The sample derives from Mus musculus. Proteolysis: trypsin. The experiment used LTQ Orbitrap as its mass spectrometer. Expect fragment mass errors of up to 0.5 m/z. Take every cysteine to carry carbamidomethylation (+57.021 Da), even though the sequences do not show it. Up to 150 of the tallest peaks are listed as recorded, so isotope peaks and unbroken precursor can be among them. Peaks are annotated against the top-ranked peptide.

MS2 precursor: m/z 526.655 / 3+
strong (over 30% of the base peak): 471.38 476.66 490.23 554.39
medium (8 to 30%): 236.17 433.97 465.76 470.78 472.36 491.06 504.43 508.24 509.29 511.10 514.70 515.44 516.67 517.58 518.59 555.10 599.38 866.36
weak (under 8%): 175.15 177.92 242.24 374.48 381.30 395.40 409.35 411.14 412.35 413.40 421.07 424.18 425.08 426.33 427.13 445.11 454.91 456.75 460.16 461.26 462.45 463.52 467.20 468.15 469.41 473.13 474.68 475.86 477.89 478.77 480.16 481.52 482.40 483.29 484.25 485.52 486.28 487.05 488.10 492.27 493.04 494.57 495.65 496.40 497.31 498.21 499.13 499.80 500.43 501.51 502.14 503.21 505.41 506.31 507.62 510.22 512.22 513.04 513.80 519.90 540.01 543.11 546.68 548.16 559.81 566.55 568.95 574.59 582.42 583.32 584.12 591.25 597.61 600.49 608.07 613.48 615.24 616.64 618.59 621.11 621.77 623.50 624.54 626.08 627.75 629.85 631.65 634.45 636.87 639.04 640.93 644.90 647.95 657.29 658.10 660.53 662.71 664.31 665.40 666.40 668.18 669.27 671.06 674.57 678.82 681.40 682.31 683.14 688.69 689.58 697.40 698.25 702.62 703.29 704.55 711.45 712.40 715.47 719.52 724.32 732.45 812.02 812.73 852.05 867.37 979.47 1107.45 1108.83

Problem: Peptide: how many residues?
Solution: Peptide length = 14 residues.

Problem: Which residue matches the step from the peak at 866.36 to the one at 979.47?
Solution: Gap of 113.11 observed, consistent with residue mass 113.08 for leucine or isoleucine (L/I).

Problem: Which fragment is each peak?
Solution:
471.38  y4
236.17  y4 2+
599.38  y5 +Q
866.36  b8
433.97  b8 2+
979.47  b9 +L
490.23  b9 2+
1107.45  b10 +Q
554.39  b10 2+
508.24  b5-NH3
472.36  y4 M+1
600.49  y5 M+1
867.37  b8 M+1

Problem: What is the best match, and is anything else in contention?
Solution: AIVQLVNKLQPQAR
Assignment confidence: very high
Other contenders: none close